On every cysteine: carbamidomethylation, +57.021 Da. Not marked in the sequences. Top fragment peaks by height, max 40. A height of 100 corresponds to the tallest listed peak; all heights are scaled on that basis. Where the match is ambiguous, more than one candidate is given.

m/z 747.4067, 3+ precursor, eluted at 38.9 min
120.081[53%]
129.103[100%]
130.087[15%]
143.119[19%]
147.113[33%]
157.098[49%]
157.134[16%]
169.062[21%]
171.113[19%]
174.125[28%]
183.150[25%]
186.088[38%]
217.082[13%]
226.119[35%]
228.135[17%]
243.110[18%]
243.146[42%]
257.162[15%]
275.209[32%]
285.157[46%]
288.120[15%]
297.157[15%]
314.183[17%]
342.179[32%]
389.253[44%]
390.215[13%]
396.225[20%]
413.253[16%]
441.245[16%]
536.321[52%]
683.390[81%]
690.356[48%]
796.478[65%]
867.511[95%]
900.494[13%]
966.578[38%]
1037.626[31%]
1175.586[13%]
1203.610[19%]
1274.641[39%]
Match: VGQGVINPLSSEAVALFFNKK, carrying a sodium ion in place of a proton (+21.982 Da) at an undetermined site
Reliability: 90%
Not ruled out: none close
Neutral mass: 2239.198 Da
Peak labels:
120.081[53%] (imm(F))
129.103[100%] (a2)
130.087[15%] (y1-NH3)
143.119[19%] (internal AV-CO)
147.113[33%] (y1)
157.098[49%] (b2)
157.134[16%] (?)
169.062[21%] (?)
171.113[19%] (internal AV)
174.125[28%] (?)
183.150[25%] (?)
186.088[38%] (internal GQ)
217.082[13%] (?)
226.119[35%] (?)
228.135[17%] (internal IN)
243.110[18%] (internal GQG)
243.146[42%] (internal NK)
257.162[15%] (a3)
275.209[32%] (y2)
285.157[46%] (b3)
288.120[15%] (?)
297.157[15%] (?)
314.183[17%] (a4)
342.179[32%] (b4)
389.253[44%] (y3)
390.215[13%] (internal FNK)
396.225[20%] (?)
413.253[16%] (a5)
441.245[16%] (b5)
536.321[52%] (y4)
683.390[81%] (y5)
690.356[48%] (?)
796.478[65%] (y6)
867.511[95%] (y7)
900.494[13%] (y16++)
966.578[38%] (y8)
1037.626[31%] (y9)
1175.586[13%] (?)
1203.610[19%] (b12)
1274.641[39%] (b13)

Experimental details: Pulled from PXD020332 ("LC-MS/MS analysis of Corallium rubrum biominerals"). Sampled organism(s): Corallium rubrum. Sample details: material: sclerites; extract: insoluble organic matrix (acetic acid insoluble); setting: aquarium-cultured colonies, 18 °C seawater. The digest was prepared with trypsin. What were the spectra measured on? Q Exactive HF.